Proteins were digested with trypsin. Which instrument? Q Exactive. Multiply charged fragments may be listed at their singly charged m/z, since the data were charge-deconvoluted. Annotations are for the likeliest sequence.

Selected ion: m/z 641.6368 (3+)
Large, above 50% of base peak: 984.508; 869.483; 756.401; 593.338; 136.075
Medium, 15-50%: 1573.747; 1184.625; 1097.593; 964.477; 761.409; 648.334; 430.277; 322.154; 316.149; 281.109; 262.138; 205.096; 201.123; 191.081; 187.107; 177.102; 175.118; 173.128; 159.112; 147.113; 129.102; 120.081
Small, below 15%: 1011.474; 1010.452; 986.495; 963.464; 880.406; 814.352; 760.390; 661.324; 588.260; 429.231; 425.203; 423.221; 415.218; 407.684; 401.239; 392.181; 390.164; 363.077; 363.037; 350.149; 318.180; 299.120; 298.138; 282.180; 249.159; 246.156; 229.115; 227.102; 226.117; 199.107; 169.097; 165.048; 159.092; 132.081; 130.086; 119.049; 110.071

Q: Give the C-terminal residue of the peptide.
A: Lysine [K].

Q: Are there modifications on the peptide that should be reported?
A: The answer is no.

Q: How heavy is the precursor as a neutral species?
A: 1921.889 Da, the result of (m/z minus 1.00728) times 3.

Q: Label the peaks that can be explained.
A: {"147.113": "y1", "262.138": "y2", "425.203": "y3", "588.260": "y4", "814.352": "y6", "407.684": "y6²⁺", "1573.747": "y12", "880.406": "y13²⁺", "350.149": "b2", "129.102": "y1-H2O", "130.086": "y1-NH3", "322.154": "a2", "390.164": "int. PEY", "120.081": "F immonium", "136.075": "Y immonium", "159.092": "W immonium"}

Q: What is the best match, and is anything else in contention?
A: YWLDRFEVPEYYDK, 0.99

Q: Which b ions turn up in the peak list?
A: b2.

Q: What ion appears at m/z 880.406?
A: For m/z 880.406, the assignment is y13²⁺: the last 13 residues (WLDRFEVPEYYDK), charge 2+.

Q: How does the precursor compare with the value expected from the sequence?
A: The error is 0.0 ppm, given a calculated m/z of 641.6368.